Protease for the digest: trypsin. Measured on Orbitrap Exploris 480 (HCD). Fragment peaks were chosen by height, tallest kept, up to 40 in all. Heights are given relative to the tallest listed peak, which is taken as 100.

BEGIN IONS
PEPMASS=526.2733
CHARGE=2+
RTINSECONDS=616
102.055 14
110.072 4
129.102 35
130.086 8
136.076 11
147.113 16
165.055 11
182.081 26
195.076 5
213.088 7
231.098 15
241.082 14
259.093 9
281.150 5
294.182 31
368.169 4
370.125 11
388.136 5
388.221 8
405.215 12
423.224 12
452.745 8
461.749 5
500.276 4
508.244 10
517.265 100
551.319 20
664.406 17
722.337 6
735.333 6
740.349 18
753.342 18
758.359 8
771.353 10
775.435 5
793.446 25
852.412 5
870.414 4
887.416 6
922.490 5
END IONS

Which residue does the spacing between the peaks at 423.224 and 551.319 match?
The separation is 128.095, consistent with lysine (K) at residue mass 128.095.

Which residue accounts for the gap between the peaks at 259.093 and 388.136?
The difference is 129.043, which corresponds to glutamate (E), residue mass 129.043.

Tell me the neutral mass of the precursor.
By the relation M = (m/z − 1.00728) × 2, M is 1050.532 Da.

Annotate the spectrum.
147.113 = y1 +K, 294.182 = y2 +F, 423.224 = y3 +E, 551.319 = y4 +K, 664.406 = y5 +L, 793.446 = y6 +E, 922.490 = y7 +E, 461.749 = y7^2, 259.093 = b2 +EE, 388.136 = b3 +E, 758.359 = b6 +LKE, 129.102 = y1-18, 130.086 = y1-17, 405.215 = y3-18, 775.435 = y6-18, 388.221 = y6-18^2, 452.745 = y7-18^2, 241.082 = b2-18, 370.125 = b3-18, 740.349 = b6-18, 887.416 = b7-18, 102.055 = a1, 231.098 = a2, 517.265 = precursor-18^2, 500.276 = internal EELK

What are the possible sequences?
1. EEELKEFK | good

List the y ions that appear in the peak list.
y1, y2, y3, y4, y5, y6 and y7.

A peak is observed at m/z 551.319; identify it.
For m/z 551.319, the assignment is y4: the last 4 residues (KEFK), charge 1+.

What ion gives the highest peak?
The ion precursor-18^2 gives the peak at m/z 517.265; it corresponds to the whole peptide after loss of water.

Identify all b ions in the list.
b2, b3 and b6.